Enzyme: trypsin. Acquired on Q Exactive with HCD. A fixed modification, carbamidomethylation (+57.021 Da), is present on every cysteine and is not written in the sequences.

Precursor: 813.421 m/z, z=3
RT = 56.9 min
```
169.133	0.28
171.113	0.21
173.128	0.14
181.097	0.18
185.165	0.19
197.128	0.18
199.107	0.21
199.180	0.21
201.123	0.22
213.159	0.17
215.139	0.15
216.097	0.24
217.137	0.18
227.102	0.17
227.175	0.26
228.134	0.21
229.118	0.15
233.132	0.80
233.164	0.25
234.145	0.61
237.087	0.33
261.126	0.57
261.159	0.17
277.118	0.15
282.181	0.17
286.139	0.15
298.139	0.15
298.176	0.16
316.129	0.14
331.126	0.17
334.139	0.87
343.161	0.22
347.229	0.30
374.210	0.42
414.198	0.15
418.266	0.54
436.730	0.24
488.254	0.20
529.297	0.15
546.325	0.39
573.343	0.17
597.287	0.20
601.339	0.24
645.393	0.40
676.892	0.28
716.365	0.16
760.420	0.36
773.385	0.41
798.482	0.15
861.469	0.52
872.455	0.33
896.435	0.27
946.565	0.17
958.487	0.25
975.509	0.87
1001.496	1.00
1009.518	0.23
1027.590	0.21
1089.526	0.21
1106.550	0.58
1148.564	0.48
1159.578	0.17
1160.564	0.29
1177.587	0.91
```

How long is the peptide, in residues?
23 residues.

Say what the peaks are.
234.145	y2 +SK
347.229	y3 +L
418.266	y4 +A
546.325	y5 +Q
645.393	y6 +V
760.420	y7 +D
861.469	y8 +T
975.509	y9 +N
1106.550	y10 +M
1177.587	y11 +A
261.126	b2 +M[+15.9949]I
374.210	b3 +L
488.254	b5 +GG
601.339	b6 +I
716.365	b7 +D
773.385	b8 +G
872.455	b9 +V
1001.496	b10 +E
1148.564	b11 +F
201.123	y4-NH3++
529.297	y5-NH3
958.487	y9-NH3
1089.526	y10-NH3
1159.578	y11-H2O
1160.564	y11-NH3
197.128	b2-CH4SO
233.132	a2
573.343	a6
171.113	int LG
199.180	int IL-CO
216.097	int NT
227.175	int IL
228.134	int VQ
229.118	int ID
233.164	int FI-CO
261.159	int FI
277.118	int EF
286.139	int GID
331.126	int NTD
343.161	int DVQ
414.198	int DVQA

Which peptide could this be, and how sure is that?
M[+15.9949]ILGGIDGVEFIAMNTDVQALSK (strong)

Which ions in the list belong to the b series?
b2, b3, b5, b6, b7, b8, b9, b10 and b11.

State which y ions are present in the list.
y2, y3, y4, y5, y6, y7, y8, y9, y10 and y11.

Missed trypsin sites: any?
Missed cleavages: none.

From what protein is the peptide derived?
Cell division protein FtsZ (ftsZ, B5Y8D3, Coprothermobacter proteolyticus), residues 32 to 54.